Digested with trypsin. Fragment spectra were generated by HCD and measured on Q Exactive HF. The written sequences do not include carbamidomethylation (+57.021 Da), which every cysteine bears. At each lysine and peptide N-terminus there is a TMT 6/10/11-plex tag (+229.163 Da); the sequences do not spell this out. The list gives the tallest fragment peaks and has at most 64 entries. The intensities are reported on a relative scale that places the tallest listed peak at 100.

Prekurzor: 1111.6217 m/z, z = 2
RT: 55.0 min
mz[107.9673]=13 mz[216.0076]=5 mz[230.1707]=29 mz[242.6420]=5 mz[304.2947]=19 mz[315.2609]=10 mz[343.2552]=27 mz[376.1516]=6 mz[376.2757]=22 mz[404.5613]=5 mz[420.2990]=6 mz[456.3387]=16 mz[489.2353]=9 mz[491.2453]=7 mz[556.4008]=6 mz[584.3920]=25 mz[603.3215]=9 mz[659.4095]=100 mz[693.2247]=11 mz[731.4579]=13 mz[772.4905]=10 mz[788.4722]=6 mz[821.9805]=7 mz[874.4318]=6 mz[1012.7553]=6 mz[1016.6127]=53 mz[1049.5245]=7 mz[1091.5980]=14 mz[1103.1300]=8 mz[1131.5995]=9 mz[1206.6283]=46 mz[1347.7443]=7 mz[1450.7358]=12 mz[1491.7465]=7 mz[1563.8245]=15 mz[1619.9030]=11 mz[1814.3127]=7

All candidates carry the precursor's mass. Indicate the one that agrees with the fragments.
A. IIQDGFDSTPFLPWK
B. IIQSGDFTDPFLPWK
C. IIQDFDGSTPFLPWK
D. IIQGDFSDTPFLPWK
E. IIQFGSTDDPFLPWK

Best fit: E
Ion matches (b and y): 10 for A, 11 for B, 10 for C, 10 for D and 14 for E.

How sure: almost certain
Annotated peaks: tag ion 230.1707 | a1 315.2609 | b1 343.2552 | y1 376.2757 | b2 456.3387 | a3 556.4008 | b3 584.3920 | y3 659.4095 | b4 731.4579 | y4 772.4905 | b5 788.4722 | y6 1016.6127 | b8 1091.5980 | b9 1206.6283 | b11 1450.7358 | y11 1491.7465 | b12 1563.8245